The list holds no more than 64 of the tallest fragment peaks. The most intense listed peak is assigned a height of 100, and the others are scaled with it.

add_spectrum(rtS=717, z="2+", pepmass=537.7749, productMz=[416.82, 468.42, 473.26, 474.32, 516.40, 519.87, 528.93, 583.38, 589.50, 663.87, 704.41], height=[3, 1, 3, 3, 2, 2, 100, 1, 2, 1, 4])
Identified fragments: {"y(6)": 704.41, "y(7)^2": 416.82, "y(8)^2": 473.26, "prec-H2O^2": 528.93}
Rank 1: ELKDDVAER 0.99
Mods: none | Precursor error: -0.1 ppm | Intensity explained: 90% | Cleavages seen: 3 of 8 | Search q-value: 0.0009

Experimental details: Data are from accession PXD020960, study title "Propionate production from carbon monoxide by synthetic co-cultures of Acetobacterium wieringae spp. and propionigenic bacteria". Species in the dataset: Acetobacterium wieringae and Anaerotignum neopropionicum DSM 3847. Cell pellets lysed in SDS buffer with sonication; 60 µg protein run shortly on SDS-PAGE, lane cut into four slices, reduced, alkylated, in-gel trypsin digested, C18 cleanup; nanoLC C18 reversed phase, LTQ-Orbitrap XL positive mode, data-dependent CID MS/MS, label-free quantitation. Sample conditions: strain: Acetobacterium wieringae strain JM + Anaerotignum neopropionicum DSM 3847; material: cell pellet; treatment: carbon monoxide with 20 mM acetate; medium: basal medium with 1 mM formate, 0.1 g/L yeast extract, 20 mM acetate, CO/N2/CO2 (50:30:20) headspace; time: day 4; extract: SDS lysate, in-gel trypsin digest; fraction: gel slice 1. The peptides result from digestion with trypsin. The peptide ions were fragmented by CID. Fragment tolerance: 0.5 m/z.